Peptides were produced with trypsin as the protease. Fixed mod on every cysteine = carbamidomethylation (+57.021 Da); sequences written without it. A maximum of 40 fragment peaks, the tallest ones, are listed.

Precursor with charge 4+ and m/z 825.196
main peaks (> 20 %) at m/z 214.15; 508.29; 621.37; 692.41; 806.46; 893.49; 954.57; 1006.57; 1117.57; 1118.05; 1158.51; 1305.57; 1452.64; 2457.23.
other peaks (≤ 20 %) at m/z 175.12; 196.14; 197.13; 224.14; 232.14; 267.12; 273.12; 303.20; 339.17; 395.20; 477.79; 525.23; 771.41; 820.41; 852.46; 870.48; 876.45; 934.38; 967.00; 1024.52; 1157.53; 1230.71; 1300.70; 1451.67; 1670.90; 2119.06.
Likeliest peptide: VTIM[Oxidation]PNVVIGEGVEIGENSLIYPGVVIADGVK
Match probability: 60%
Alternatives: anything else (40%)
Measured neutral mass: 3296.755 Da
Fragment ions:
303.20 y3
477.79 y10^2+
771.41 b7
852.46 b8-H2O
870.48 b8
954.57 y10
1230.71 y12